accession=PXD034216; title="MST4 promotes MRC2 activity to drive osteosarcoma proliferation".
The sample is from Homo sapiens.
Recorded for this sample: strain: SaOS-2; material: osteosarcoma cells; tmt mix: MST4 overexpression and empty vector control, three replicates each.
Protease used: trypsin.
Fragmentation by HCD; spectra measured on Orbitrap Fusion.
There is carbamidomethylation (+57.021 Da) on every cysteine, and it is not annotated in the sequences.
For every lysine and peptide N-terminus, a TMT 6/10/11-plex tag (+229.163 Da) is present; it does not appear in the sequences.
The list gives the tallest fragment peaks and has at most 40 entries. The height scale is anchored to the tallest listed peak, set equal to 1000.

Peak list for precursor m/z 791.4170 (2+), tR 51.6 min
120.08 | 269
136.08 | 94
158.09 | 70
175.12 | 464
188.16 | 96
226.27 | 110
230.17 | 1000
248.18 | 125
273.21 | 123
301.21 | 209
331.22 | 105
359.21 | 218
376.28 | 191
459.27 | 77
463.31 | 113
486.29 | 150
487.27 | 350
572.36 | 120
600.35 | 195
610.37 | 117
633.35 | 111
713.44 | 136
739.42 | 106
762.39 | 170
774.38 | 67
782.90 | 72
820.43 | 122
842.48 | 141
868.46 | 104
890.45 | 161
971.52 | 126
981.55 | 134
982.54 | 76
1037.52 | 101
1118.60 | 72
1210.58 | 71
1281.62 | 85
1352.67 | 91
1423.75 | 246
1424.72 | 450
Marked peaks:
immonium F: 120.08
y1-NH3: 158.09
y1: 175.12
cleaved tag: 230.17
a1: 273.21
b1: 301.21
b3: 486.29
b4: 633.35
b5: 762.39
prec-NH3++: 782.90
y6: 820.43
b6: 890.45
b7: 1037.52
y9: 1210.58
y10: 1281.62
Suggested sequence: AANFEQFLQER - confident
Modifications: only the fixed ones | Theoretical neutral mass: 1580.8150 Da | Mass error: +2.8 ppm | Explained intensity: 46% | Backbone bonds with an ion: 8 of 10 | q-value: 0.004 | Species: Homo sapiens | Specificity: one end was not made by the enzyme